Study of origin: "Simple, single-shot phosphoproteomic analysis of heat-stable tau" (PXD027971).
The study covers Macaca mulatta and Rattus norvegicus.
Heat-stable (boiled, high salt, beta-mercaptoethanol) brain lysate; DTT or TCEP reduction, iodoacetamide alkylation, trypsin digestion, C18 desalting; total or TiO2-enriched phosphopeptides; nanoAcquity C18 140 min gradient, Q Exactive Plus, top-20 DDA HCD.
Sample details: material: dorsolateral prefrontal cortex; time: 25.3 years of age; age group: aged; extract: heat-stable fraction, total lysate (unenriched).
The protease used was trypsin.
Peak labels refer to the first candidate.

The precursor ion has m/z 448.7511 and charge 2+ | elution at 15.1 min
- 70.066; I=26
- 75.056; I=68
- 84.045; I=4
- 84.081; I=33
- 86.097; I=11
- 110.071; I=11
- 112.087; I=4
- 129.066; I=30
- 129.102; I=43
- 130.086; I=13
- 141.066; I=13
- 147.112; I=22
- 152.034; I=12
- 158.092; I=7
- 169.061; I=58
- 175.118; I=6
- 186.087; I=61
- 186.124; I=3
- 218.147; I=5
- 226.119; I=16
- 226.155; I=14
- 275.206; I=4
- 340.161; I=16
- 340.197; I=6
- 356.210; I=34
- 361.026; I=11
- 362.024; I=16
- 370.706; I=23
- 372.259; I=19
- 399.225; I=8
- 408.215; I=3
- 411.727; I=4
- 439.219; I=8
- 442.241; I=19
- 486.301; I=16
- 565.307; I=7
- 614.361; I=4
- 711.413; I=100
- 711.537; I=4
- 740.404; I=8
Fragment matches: y6 (711.413), b2 (186.087), b2-NH3 (169.061), y1-H2O (129.102), y6^2 (356.210), immonium K-NH3 (84.081), immonium P (70.066), y1 (147.112), y3 (372.259), int. PQN (340.161), int. QP (226.119), y4 (486.301), int. PK (226.155), y1-NH3 (130.086), a2 (158.092), int. PQNPK (565.307), int. NPK (340.197), y5 (614.361), immonium Q-NH3 (84.045), y7-NH3^2 (411.727), y2 (275.206)
Proposed sequence: GQPQNPKK
Confidence in the match: firm, 99%
Mods: none; Calculated monoisotopic mass: 895.4876 Da; Mass error: +0.1 ppm; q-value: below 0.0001